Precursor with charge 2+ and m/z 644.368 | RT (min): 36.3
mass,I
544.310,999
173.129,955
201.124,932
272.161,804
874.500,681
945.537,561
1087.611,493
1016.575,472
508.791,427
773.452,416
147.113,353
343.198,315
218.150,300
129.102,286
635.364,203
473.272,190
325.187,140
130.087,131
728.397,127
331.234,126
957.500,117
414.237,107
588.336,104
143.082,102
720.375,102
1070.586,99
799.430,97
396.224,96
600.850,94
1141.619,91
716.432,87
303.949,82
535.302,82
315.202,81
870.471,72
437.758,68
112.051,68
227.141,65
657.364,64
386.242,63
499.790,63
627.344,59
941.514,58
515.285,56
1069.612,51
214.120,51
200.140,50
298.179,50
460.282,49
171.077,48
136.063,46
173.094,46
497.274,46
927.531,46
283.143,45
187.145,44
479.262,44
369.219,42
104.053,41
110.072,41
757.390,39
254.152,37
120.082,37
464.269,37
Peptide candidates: {"SLAAATGKQELAK": "confident"}
PTMs: none; Matched intensity: 89%; Cleavages seen: 12 of 12; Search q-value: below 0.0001; From protein: Somatostatin (Sst, P60041); Residues the ladder does not order: none
Explained peaks: 129.102 is y1-H2O, 130.087 is y1-NH3, 143.082 is internal AA, 147.113 is y1, 173.094 is internal AT, 173.129 is a2, 200.140 is y2-H2O, 201.124 is b2, 214.120 is internal AAA, 218.150 is y2, 254.152 is b3-H2O, 272.161 is b3, 315.202 is a4, 325.187 is b4-H2O, 331.234 is y3, 343.198 is b4, 386.242 is a5, 396.224 is b5-H2O, 414.237 is b5, 437.758 is y8++, 460.282 is y4, 464.269 is y9-H2O++, 473.272 is y9++, 497.274 is b6-H2O, 499.790 is y10-H2O++, 508.791 is y10++, 515.285 is b6, 535.302 is y11-H2O++, 544.310 is y11++, 588.336 is y5, 600.850 is y12++, 635.364 is parent-H2O++, 716.432 is y6, 773.452 is y7, 874.500 is y8, 927.531 is y9-H2O, 945.537 is y9, 957.500 is b10, 1016.575 is y10, 1070.586 is b11, 1087.611 is y11, 1141.619 is b12

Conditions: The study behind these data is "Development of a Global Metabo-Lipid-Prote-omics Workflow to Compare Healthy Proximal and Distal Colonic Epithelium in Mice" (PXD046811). Organism(s): Mus musculus. Sample conditions: genotype: wild type; health: healthy. Digest: trypsin. Setup: Q Exactive HF-X, HCD.